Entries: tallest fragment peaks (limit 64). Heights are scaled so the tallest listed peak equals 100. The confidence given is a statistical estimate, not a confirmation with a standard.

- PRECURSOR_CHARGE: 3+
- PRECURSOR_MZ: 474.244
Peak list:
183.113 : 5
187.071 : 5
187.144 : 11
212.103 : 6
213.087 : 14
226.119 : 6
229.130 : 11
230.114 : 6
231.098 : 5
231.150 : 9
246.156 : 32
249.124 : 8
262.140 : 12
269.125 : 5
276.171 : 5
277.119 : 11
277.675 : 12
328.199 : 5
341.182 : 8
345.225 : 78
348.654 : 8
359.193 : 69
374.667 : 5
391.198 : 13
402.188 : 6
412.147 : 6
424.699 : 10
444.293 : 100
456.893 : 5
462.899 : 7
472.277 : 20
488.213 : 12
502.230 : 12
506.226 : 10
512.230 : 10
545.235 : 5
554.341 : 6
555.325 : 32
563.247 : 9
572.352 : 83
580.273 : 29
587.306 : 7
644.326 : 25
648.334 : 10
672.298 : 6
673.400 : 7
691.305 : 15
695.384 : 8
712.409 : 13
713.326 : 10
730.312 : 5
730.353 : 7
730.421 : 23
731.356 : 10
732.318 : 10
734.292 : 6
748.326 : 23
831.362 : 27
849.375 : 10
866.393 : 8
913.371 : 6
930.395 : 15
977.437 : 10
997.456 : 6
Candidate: KFDN[+0.9840]GQGTQVVAR
Est. probability: 98%
Modified residues: deamidation on N4; Explained intensity: 56%; Bond coverage: 10 of 12; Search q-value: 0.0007; Organism: Saccharomyces cerevisiae
Labelled peaks: 246.156 y2, 345.225 y3, 444.293 y4, 572.352 y5, 673.400 y6, 730.421 y7, 276.171 b2, 391.198 b3, 506.226 b4, 563.247 b5, 691.305 b6, 748.326 b7, 374.667 b7(2+), 849.375 b8, 977.437 b9, 229.130 y2-NH3, 328.199 y3-NH3, 555.325 y5-NH3, 712.409 y7-H2O, 488.213 b4-H2O, 545.235 b5-H2O, 730.312 b7-H2O, 831.362 b8-H2O, 212.103 TQ-H2O internal, 230.114 TQ internal

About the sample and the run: Source organism: Saccharomyces cerevisiae. Recorded for this sample: material: affinity pull-down eluate. Digestion of the proteins employed trypsin. Instrument | Orbitrap Fusion Lumos. These are deconvoluted peaks, so an ion of higher charge, the precursor included, can appear at its 1+ m/z.